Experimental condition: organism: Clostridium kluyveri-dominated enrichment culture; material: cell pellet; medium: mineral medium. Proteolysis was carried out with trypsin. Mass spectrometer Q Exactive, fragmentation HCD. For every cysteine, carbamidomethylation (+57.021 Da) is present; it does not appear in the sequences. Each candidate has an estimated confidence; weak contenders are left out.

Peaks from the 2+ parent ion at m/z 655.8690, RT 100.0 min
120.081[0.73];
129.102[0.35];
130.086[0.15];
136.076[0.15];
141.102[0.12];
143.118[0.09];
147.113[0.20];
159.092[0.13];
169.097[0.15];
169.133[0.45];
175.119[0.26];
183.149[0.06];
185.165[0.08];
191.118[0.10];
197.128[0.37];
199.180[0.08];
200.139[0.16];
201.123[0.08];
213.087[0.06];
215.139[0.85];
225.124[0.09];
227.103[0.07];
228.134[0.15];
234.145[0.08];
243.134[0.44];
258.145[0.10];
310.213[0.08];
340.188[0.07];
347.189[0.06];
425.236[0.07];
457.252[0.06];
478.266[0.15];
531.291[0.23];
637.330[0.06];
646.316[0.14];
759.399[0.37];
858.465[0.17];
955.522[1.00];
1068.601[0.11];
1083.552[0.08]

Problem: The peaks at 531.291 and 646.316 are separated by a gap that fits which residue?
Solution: Between the peaks lies a gap of 115.025, matching aspartate (D), for which the residue mass is 115.027.

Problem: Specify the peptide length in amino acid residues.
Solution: Peptide length = 11 residues.

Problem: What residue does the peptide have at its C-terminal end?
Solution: R, that is, arginine.

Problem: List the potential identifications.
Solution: EILPVLDNLER - 99%

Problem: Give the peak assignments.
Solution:
m/z 169.13: int. PV-CO
m/z 175.12: y1
m/z 197.13: int. PV
m/z 200.14: int. NL-CO
m/z 215.14: a2
m/z 225.12: b2-H2O
m/z 228.13: int. NL
m/z 243.13: b2
m/z 310.21: int. LPV
m/z 425.24: int. PVLD
m/z 478.27: y8 2+
m/z 531.29: y4
m/z 646.32: y5
m/z 759.40: y6
m/z 858.47: y7
m/z 955.52: y8
m/z 1068.60: y9

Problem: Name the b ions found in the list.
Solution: b2.